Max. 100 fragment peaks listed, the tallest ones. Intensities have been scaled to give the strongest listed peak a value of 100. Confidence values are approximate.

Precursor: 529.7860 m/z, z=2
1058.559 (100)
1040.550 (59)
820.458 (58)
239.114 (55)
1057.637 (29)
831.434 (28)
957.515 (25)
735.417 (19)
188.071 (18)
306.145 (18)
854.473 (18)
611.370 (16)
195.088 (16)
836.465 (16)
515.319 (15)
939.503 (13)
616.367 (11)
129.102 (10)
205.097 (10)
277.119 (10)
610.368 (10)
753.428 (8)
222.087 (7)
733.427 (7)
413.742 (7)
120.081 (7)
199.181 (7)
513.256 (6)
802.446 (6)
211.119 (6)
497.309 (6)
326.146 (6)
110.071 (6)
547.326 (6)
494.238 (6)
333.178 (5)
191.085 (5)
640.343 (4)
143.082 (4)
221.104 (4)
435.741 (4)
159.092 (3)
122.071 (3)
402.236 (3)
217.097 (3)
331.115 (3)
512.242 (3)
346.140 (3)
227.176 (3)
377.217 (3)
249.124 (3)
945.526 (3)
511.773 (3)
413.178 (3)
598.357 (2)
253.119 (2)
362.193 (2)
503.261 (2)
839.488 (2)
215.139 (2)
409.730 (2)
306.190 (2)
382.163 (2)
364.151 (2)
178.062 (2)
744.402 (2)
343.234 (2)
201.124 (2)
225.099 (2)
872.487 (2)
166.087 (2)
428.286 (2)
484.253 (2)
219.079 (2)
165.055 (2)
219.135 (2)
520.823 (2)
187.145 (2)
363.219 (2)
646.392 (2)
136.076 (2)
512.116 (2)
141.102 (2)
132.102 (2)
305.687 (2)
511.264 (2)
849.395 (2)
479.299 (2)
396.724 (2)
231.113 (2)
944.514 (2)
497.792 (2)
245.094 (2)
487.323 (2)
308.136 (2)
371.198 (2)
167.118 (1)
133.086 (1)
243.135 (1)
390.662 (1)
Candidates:
#1 THSSVKLTW 0.99
Modified residues: none
Error: +1.7 ppm
Share of listed intensity explained: 52%
Source protein: Golgi-associated kinase 1B (GASK1B, Q6UWH4)
Neutral mass: 1057.557 Da
Residues whose order the peaks leave open: none
Ion assignments: 110.07 imm(H) | 159.09 imm(W) | 205.10 y1 | 211.12 a2 | 221.10 b2-H2O | 239.11 b2 | 306.15 y2 | 308.14 b3-H2O | 326.15 b3 | 343.23 int(KLT) | 377.22 b7(2+) | 402.24 int(SSVK) | 413.18 b4 | 428.29 int(SVKL) | 484.25 a5 | 494.24 b5-H2O | 512.24 b5 | 547.33 y4 | 640.34 b6 | 646.39 y5 | 733.43 y6 | 735.42 b7-H2O | 753.43 b7 | 802.45 y7-H2O | 820.46 y7 | 836.47 b8-H2O | 854.47 b8 | 939.50 y8-H2O | 957.52 y8 | 1058.56 precursor

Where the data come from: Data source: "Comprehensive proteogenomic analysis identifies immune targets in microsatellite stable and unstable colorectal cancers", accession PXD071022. Taxonomy: Homo sapiens. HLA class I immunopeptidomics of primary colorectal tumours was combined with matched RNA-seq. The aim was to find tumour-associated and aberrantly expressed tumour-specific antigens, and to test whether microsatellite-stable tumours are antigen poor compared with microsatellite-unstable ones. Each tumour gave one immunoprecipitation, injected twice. The sample: material: primary tumor tissue (colon); clinical group: colorectal adenocarcinoma; extract: HLA class I peptides (W6/32 immunoprecipitation). The spectra come from peptides that were not subjected to protease digestion. The mass spectrometer was Orbitrap Ascend.